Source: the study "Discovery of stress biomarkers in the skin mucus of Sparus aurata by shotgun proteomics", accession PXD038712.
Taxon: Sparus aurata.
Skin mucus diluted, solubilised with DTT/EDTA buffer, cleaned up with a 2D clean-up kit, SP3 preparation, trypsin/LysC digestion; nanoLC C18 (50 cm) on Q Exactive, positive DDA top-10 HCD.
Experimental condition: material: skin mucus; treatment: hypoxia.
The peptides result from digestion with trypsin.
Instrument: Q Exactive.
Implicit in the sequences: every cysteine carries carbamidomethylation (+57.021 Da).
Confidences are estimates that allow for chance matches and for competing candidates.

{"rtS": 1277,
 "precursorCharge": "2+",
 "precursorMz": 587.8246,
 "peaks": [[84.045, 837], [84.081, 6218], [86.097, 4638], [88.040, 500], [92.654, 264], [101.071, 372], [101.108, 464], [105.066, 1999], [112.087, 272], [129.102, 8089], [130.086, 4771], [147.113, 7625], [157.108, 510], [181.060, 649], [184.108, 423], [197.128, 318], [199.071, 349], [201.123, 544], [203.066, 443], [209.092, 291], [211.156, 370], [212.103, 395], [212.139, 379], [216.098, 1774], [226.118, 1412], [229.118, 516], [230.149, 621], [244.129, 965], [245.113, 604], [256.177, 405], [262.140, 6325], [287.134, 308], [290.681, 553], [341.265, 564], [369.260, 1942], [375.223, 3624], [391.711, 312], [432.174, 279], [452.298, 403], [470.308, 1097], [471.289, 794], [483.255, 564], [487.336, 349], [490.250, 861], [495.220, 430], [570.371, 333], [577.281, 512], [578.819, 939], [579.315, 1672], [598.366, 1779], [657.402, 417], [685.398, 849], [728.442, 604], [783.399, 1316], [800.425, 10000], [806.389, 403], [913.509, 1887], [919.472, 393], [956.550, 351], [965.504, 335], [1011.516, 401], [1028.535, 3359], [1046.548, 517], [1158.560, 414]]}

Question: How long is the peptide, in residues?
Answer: Peptide length = 10 residues.

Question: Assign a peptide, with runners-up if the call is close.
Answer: RVITQSDLDK (confidence 99%)

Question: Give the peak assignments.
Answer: 147.113 (y1), 262.140 (y2), 375.223 (y3), 490.250 (y4), 577.281 (y5), 806.389 (y7), 919.472 (y8), 256.177 (b2), 369.260 (b3), 470.308 (b4), 598.366 (b5), 685.398 (b6), 800.425 (b7), 913.509 (b8), 1028.535 (b9), 129.102 (y1-18), 130.086 (y1-17), 244.129 (y2-18), 245.113 (y2-17), 452.298 (b4-18), 290.681 (b5-18^2+), 783.399 (b7-17), 391.711 (b7-18^2+), 1011.516 (b9-17), 341.265 (a3), 570.371 (a5), 657.402 (a6), 578.819 (p-18^2+), 579.315 (p-17^2+), 201.123 (DL-28 internal), 203.066 (SD internal), 216.098 (QS internal), 229.118 (DL internal), 432.174 (TQSD internal), 84.045 (Q-17 immonium), 84.081 (K-17 immonium), 86.097 (L/I immonium), 88.040 (D immonium), 101.071 (Q immonium), 101.108 (K immonium), 112.087 (R-17 immonium)

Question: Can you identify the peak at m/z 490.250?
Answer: For m/z 490.250, the assignment is y4: the last 4 residues (DLDK), charge 1+.

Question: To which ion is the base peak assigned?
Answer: What appears at m/z 800.425 is b7, namely the first 7 residues (RVITQSD), charge 1+.

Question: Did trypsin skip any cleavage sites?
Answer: 1, located after R1.

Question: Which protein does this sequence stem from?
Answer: Desmoplakin b (LOC115591463, A0A671W225), residues 4210 to 4219.